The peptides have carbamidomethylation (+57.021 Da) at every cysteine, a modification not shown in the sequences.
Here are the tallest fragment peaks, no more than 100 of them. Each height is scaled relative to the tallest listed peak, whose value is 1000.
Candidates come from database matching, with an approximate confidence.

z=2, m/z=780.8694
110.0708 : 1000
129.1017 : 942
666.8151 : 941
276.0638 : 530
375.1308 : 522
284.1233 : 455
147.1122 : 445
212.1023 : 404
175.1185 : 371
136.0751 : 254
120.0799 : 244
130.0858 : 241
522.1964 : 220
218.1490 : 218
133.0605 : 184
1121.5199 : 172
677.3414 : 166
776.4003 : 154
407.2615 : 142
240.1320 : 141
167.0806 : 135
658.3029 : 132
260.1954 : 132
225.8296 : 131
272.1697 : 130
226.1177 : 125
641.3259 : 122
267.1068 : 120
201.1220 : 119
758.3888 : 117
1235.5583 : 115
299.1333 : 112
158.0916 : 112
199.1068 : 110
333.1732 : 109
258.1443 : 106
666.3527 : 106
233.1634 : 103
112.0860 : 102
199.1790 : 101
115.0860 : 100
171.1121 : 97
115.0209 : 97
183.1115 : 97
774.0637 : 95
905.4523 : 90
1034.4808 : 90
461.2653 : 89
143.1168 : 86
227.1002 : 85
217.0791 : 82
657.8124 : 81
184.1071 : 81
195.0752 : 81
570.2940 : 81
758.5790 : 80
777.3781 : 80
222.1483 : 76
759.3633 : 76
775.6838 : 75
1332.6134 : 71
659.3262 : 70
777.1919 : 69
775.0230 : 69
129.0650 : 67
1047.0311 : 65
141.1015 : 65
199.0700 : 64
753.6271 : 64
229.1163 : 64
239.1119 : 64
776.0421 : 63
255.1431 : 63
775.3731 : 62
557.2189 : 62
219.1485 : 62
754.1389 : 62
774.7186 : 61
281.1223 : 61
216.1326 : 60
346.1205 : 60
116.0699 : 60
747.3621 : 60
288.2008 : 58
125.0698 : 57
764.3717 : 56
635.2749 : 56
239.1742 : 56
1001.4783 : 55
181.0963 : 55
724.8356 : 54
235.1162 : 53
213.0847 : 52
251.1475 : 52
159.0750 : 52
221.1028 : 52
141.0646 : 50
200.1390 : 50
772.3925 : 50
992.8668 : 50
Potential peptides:
* LDPNSEEVSEKDAK: confident, 99%
Bonds covered: 11 of 13
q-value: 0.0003
Organism: Homo sapiens
Observed mass: 1559.724 Da
Termini: one end was not made by the enzyme
Order not shown by the fragments: L1-D2, S9-E10
Peaks accounted for: 129.1017 is y1-H2O, 130.0858 is y1-NH3, 147.1122 is y1, 200.1390 is y2-H2O, 201.1220 is a2, 218.1490 is y2, 229.1163 is b2, 281.1223 is PNS-H2O internal, 299.1333 is PNS internal, 333.1732 is y3, 346.1205 is SEE internal, 461.2653 is y4, 657.8124 is y12-H2O 2+, 658.3029 is y12-NH3 2+, 659.3262 is y6-H2O, 666.8151 is y12 2+, 677.3414 is y6, 758.3888 is y7-H2O, 776.4003 is y7, 905.4523 is y8, 1034.4808 is y9, 1121.5199 is y10, 1235.5583 is y11, 1332.6134 is y12

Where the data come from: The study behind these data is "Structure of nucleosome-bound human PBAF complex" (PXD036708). Species of origin: Homo sapiens. Sample conditions: strain: Expi293F; material: purified recombinant PBAF complex bound to acetylated nucleosome; treatment: DSS cross-linking with ADP-BeF3. The peptides result from digestion with trypsin. MS/MS on Q Exactive, fragmentation by HCD.